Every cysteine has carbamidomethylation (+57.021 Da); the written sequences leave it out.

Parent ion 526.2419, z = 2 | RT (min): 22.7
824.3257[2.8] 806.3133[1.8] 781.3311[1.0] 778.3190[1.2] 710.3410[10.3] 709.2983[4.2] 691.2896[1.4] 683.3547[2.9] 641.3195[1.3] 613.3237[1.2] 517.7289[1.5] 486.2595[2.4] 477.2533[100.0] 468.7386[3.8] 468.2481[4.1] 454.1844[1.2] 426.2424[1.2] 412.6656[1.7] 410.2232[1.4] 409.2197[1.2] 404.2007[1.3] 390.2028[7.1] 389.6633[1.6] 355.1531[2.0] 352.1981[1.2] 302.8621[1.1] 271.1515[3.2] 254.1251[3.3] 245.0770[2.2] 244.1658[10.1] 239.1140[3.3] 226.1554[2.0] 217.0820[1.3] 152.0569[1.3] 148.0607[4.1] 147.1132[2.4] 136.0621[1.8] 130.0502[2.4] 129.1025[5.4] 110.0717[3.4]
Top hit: NRPCLS(+79.97)PK (0.99)
PTMs: phosphorylation on S6
Elemental formula: C40H71N14O15PS
Monoisotopic mass: 1050.4682 Da
Precursor error: +1.0 ppm
Explained intensity: 70%
Bonds covered: 4 of 7
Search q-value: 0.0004
Neutral mass: 1050.469 Da
Order taken from the database: N1-R2, P3-L5
Peaks accounted for: 129.1025 y1-H2O, 147.1132 y1, 226.1554 y2-H2O, 244.1658 y2, 254.1251 b2-NH3, 271.1515 b2, 404.2007 b7-H3PO4^2, 477.2533 p-H3PO4^2, 517.7289 p-NH3^2, 613.3237 a5, 641.3195 b5, 683.3547 y6-H3PO4, 710.3410 b6-H3PO4, 781.3311 y6

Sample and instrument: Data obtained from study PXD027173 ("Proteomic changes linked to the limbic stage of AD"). The sample was obtained from Homo sapiens. Sample details: material: brain tissue, entorhinal cortex; clinical group: Alzheimer's disease (Braak stage III-IV); extract: Fe(III)-IMAC phosphopeptide enrichment. Digest: trypsin. These are HCD spectra acquired on Q Exactive HF.